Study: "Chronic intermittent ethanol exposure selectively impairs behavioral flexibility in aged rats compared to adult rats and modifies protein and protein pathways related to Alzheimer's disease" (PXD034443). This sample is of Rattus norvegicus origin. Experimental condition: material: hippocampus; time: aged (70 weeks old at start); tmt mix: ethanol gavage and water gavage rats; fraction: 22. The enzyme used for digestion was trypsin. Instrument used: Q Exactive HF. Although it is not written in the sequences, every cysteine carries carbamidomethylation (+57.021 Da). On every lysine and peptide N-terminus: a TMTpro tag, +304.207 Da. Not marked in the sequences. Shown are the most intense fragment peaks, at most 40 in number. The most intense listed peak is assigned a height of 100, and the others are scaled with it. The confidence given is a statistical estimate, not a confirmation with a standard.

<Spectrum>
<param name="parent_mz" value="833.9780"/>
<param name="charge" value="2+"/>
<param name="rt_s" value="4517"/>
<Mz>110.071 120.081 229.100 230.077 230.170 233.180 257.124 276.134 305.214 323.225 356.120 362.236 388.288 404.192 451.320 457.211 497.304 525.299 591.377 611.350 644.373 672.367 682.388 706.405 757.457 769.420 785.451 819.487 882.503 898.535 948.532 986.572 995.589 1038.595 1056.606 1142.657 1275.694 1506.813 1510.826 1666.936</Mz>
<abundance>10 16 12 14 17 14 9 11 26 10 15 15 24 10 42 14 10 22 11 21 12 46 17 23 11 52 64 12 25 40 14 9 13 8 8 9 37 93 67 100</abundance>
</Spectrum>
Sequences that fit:
1. GYFLISACK: 0.99
Modified residues: only the fixed ones
Share of listed intensity explained: 47%
Cleavages seen: 8 of 8
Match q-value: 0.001
Measured neutral mass: 1665.941 Da
Specificity: one end was not made by the enzyme
Annotated peaks: 120.081 (immonium F), 305.214 (tag ion), 362.236 (b1), 451.320 (y1), 497.304 (a2), 525.299 (b2), 611.350 (y2), 644.373 (a3), 672.367 (b3), 682.388 (y3), 757.457 (a4), 769.420 (y4), 785.451 (b4), 882.503 (y5), 898.535 (b5), 995.589 (y6), 1038.595 (b7-18), 1056.606 (b7), 1142.657 (y7)